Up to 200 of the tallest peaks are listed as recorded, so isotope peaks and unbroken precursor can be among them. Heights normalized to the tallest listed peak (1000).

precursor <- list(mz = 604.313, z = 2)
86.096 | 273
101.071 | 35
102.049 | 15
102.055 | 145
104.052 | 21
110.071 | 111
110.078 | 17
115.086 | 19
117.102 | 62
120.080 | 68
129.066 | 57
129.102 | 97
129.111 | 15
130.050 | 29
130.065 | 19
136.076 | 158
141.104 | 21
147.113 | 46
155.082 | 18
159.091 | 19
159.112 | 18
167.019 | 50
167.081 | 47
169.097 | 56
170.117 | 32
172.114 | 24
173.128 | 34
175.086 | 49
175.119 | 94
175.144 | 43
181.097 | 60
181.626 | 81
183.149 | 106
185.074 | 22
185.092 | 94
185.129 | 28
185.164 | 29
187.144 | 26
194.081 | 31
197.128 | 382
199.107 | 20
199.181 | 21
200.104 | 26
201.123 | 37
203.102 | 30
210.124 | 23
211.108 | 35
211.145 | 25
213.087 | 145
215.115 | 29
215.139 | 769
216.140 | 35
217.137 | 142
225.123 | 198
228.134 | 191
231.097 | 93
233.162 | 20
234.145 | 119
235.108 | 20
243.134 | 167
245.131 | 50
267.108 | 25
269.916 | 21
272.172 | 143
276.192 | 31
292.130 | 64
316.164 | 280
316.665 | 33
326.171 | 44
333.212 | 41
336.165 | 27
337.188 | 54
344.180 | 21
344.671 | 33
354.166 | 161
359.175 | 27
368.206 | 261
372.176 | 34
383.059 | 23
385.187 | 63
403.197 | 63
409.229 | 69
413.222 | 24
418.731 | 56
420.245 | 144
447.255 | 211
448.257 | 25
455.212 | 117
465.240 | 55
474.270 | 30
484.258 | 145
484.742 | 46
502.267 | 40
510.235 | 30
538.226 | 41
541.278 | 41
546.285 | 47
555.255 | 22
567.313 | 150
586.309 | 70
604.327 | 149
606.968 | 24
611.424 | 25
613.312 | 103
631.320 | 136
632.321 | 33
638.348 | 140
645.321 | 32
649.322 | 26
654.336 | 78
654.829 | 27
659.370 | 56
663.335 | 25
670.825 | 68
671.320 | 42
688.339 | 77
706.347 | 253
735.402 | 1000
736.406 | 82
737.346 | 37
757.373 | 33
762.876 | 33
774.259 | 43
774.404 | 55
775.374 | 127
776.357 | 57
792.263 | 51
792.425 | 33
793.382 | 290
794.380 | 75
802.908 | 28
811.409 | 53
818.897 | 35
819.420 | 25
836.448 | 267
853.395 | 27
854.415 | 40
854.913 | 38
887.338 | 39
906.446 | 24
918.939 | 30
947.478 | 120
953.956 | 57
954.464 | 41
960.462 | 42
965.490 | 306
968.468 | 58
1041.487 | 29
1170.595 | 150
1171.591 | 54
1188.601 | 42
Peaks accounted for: 147.113 [y(1)+], 234.145 [y(2)+], 333.212 [y(3)+], 420.245 [y(4)+], 567.313 [y(5)+], 638.348 [y(6)+], 735.402 [y(7)+], 368.206 [y(7)++], 836.448 [y(8)+], 418.731 [y(8)++], 965.490 [y(9)+], 243.134 [b(2)+], 372.176 [b(3)+], 129.102 [y(1)-H2O+], 819.420 [y(8)-NH3+], 947.478 [y(9)-H2O+], 225.123 [b(2)-H2O+], 354.166 [b(3)-H2O+], 455.212 [b(4)-H2O+], 102.055 [a(1)+], 215.139 [a(2)+], 344.180 [a(3)+], 141.104 [internal-PA-CO], 169.097 [internal-PA], 181.097 [internal-TP-H2O], 199.107 [internal-TP], 203.102 [internal-ET-CO], 213.087 [internal-ET-H2O], 231.097 [internal-ET], 235.108 [internal-FS], 316.164 [internal-PAF], 403.197 [internal-PAFS], 502.267 [internal-PAFSV], 86.096 [imm L/I], 120.080 [imm F], 216.140 [a(2)+ isotope], 736.406 [y(7)+ isotope]
Sequence: EIETPAFSVSK (0.99)
Mods: none
Formula: C54H86N12O19
Calculated monoisotopic mass: 1206.6132 Da
Cleavages seen: 9 of 10
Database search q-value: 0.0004
Neutral mass: 1206.611 Da

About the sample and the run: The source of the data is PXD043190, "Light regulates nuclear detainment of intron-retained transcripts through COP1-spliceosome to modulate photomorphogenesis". The origin of the sample is Arabidopsis thaliana. Experimental condition: genotype: DCS3 overexpression (HA tag); treatment: immunoprecipitation bait DCS3 (HA tag). The peptides come from proteins digested with trypsin. The mass spectrometer used was Orbitrap Fusion, with HCD as the fragmentation method.